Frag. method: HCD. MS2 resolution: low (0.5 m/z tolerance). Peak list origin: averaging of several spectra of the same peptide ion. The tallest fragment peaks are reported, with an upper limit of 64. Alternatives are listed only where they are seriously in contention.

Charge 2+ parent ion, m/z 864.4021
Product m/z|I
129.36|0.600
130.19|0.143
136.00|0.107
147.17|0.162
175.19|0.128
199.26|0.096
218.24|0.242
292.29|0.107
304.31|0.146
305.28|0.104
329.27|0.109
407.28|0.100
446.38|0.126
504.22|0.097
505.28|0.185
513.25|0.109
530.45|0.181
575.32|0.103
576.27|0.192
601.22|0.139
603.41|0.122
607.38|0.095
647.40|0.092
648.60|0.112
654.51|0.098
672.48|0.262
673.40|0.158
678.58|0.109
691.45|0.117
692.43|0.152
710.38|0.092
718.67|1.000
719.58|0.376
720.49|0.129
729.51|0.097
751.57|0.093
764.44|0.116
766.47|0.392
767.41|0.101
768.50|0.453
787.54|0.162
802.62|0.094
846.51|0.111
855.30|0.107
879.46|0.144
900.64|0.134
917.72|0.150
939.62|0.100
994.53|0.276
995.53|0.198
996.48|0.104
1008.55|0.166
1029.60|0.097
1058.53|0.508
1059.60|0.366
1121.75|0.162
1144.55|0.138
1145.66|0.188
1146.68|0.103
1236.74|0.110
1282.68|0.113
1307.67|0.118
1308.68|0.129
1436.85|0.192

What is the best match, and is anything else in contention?
KYAEDIESGSSDVEAK [0.99]

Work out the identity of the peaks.
y1: 147.17
y2: 218.24
b2: 292.29
y3-H2O: 329.27
y4: 446.38
b5: 607.38
a6: 692.43
y14++: 718.67
y9: 879.46
y10: 1008.55
y11: 1121.75
y12: 1236.74
b12: 1282.68
y14: 1436.85

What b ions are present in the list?
b2, b5 and b12.

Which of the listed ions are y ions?
y1, y2, y4, y9, y10, y11, y12 and y14.